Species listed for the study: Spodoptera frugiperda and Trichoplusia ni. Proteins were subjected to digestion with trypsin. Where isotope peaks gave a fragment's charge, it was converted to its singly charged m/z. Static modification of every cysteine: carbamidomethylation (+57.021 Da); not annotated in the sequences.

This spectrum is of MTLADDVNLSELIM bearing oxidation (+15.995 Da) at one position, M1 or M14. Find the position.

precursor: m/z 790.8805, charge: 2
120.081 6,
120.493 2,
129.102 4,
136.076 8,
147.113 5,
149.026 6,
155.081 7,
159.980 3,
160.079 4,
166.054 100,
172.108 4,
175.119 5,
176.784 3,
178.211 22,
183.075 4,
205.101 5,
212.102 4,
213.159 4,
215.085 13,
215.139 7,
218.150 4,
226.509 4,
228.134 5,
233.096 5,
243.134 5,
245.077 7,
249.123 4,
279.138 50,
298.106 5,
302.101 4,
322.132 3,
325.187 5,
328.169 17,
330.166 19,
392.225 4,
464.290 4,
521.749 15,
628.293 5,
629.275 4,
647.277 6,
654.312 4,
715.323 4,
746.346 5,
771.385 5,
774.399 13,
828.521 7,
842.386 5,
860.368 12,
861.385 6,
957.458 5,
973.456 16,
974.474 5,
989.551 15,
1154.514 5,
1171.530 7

y1 at 166.054, y2 at 279.138 and b9 at 973.456 will fit M14 but will not fit M1. MTLADDVNLSELIM[Oxidation], with M14 as the site.

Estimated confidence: near certain, 99%
Fragment assignments:
166.054	y1
279.138	y2
330.166	internal-LSE
328.169	b3-H2O
973.456	b9
215.085	b2-H2O
860.368	b8
215.139	y2-CH4SO
1171.530	b11-H2O
647.277	b6
842.386	b8-H2O
228.134	internal-NL
746.346	b7
205.101	a2
243.134	internal-EL
233.096	b2
392.225	y3
302.101	internal-ADD